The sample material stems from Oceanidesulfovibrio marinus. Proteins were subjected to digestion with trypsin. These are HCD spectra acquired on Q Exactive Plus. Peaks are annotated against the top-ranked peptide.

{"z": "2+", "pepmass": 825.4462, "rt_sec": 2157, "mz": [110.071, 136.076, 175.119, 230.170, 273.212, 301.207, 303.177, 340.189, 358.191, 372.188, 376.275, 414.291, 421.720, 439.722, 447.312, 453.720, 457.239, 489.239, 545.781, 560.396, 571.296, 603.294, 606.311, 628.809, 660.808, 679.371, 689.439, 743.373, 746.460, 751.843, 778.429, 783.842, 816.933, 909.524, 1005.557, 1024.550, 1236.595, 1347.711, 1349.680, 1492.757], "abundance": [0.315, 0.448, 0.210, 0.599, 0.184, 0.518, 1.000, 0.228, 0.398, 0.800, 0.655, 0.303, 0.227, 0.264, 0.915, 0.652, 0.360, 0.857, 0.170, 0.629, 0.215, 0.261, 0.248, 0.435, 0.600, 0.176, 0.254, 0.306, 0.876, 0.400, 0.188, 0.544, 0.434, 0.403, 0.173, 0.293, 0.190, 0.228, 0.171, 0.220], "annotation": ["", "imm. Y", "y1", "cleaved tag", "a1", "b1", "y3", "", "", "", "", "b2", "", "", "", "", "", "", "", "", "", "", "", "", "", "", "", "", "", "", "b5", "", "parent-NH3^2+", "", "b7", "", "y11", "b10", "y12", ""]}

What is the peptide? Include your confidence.
(tmt)-AINSYLNINDAGR
Confidence in the match: confident

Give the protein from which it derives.
Zinc finger/thioredoxin putative domain-containing protein (DQK91_14990, A0A6P1ZGJ0), residues 167 to 179.

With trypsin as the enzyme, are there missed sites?
Count: 0.

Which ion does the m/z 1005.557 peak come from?
m/z: 1005.557 | Ion: b7 | Description: the first 7 residues (AINSYLN), charge 1+